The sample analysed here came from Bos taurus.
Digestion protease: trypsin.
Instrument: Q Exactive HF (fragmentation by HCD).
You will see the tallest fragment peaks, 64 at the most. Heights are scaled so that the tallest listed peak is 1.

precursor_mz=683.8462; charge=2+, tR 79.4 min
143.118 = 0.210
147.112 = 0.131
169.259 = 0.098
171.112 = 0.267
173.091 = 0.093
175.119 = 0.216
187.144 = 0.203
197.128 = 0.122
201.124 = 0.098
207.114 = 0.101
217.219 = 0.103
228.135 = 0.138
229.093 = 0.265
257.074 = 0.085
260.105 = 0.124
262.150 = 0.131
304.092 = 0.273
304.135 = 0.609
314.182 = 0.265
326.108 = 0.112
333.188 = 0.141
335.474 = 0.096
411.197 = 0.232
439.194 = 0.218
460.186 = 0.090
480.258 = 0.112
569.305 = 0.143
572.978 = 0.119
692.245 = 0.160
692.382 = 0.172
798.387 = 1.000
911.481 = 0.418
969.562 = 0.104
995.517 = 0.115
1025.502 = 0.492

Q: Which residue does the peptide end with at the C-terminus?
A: Arginine, R.

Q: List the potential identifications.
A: GGGGLNLGNFFASR - 0.99

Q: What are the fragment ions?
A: 143.118 is int GL-CO, 171.112 is int GL, 175.119 is y1, 228.135 is int LN, 229.093 is b4, 262.150 is y2, 333.188 is y3, 439.194 is b6-NH3, 480.258 is y4, 569.305 is b7, 798.387 is y7, 911.481 is y8, 1025.502 is y9

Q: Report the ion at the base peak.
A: The peak at m/z 798.387 is assigned to y7, which represents the last 7 residues (GNFFASR), charge 1+.

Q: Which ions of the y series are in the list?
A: y1, y2, y3, y4, y7, y8 and y9.

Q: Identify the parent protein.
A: Peptidyl-glycine alpha-amidating monooxygenase (PAM, P10731), residues 917 to 930.